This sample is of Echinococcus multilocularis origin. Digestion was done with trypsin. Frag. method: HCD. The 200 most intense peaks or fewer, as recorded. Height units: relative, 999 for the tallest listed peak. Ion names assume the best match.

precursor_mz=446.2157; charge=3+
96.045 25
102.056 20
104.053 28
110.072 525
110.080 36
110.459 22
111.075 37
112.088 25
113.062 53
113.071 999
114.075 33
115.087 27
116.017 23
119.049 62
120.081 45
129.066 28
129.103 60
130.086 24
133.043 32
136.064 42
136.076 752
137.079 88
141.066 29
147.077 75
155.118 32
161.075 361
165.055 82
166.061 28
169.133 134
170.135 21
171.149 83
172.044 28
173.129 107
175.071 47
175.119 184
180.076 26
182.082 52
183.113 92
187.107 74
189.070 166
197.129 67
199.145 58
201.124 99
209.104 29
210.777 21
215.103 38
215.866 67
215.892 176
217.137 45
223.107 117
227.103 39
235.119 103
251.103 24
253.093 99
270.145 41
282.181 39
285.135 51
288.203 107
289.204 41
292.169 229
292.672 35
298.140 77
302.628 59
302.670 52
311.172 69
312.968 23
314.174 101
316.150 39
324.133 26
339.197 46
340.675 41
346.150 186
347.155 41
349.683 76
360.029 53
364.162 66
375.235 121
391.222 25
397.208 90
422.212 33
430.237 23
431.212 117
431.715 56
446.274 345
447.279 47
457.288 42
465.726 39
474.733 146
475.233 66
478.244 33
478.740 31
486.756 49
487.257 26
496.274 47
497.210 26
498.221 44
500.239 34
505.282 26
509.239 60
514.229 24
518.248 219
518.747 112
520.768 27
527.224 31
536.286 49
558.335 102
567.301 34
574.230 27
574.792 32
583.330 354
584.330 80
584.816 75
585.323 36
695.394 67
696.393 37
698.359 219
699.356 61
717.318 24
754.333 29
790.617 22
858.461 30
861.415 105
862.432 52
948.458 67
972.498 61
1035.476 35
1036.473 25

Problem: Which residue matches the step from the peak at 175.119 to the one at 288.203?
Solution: For a gap of 113.084, the match is leucine or isoleucine (L/I), with residue mass 113.084.

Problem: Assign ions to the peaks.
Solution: 104.053 is imm. M; 110.072 is imm. H; 111.075 is imm. H+i; 112.088 is imm. R-NH3; 136.076 is imm. Y; 137.079 is imm. Y+i; 147.077 is SS-CO internal; 161.075 is a(2); 173.129 is LS-CO internal; 175.071 is SS internal; 175.119 is y(1); 183.113 is LS-H2O internal; 189.070 is b(2); 201.124 is LS internal; 209.104 is HA internal; 223.107 is SY-CO internal; 251.103 is SY internal; 253.093 is DH internal; 288.203 is y(2); 289.204 is y(2)+i; 292.169 is y(5)^2; 292.672 is y(5)^2+i; 324.133 is DHA internal; 340.675 is y(6)-H2O^2; 349.683 is y(6)^2; 375.235 is y(3); 422.212 is y(7)-H2O^2; 431.212 is y(7)^2; 431.715 is y(7)^2+i; 465.726 is y(8)-H2O^2; 474.733 is y(8)^2; 475.233 is y(8)^2+i; 509.239 is y(9)-H2O^2; 518.248 is y(9)^2; 518.747 is y(9)^2+i; 574.792 is y(10)^2; 583.330 is y(5); 584.330 is y(5)+i; 698.359 is y(6); 699.356 is y(6)+i; 861.415 is y(7); 948.458 is y(8); 1035.476 is y(9); 1036.473 is y(9)+i

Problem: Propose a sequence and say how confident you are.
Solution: GMLSSYDHASLR (confidence 99%)

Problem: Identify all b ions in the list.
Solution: b2.

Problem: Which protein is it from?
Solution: Ubiquinol cytochrome c reductase cytochrome c1 (EmuJ_000190600, A0A087W082), residues 67 to 78.